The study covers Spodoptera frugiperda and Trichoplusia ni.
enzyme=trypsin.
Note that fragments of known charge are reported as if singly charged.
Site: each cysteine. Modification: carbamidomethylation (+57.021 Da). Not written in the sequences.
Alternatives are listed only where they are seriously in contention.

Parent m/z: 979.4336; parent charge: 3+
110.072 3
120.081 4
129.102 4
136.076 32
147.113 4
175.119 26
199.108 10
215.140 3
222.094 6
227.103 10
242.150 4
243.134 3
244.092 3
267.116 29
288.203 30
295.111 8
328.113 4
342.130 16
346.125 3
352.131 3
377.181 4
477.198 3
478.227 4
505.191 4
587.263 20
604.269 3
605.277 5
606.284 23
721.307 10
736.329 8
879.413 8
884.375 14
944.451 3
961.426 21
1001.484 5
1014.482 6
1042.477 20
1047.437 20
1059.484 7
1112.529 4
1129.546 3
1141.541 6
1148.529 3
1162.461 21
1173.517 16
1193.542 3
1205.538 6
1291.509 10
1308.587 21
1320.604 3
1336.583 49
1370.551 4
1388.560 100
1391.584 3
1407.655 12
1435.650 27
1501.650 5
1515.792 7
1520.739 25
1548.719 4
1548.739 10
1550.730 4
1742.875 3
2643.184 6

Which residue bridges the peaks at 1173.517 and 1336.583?
The gap equals 163.066 and corresponds to tyrosine (Y), which has a residue mass of 163.063.

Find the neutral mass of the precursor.
(m/z − 1.00728) × 3 = 2935.279 Da.

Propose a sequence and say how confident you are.
MYGPMRPPENYVIPEDYYDQTSDR (high, 99%)

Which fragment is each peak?
136.076 -> imm. Y, 175.119 -> y(1), 199.108 -> int. PE-CO, 227.103 -> int. PE, 244.092 -> int. EN, 267.116 -> a(2), 295.111 -> b(2), 342.130 -> int. PED, 352.131 -> b(3), 377.181 -> y(3), 478.227 -> y(4), 505.191 -> int. PEDY, 587.263 -> b(10)++, 606.284 -> y(5), 721.307 -> y(6), 736.329 -> b(6), 879.413 -> b(15)-NH3++, 884.375 -> y(7), 1047.437 -> y(8), 1059.484 -> b(9), 1162.461 -> y(9), 1173.517 -> b(10), 1291.509 -> y(10), 1308.587 -> a(11), 1336.583 -> b(11), 1370.551 -> y(11)-H2O, 1388.560 -> y(11), 1407.655 -> a(12), 1435.650 -> b(12), 1501.650 -> y(12), 1520.739 -> a(13), 1548.739 -> b(13)

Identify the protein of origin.
Kanadaptin (LOC118280266, A0A9R0ESG2, Spodoptera frugiperda), residues 617 to 640; the same sequence is also encoded elsewhere (other genes: 1).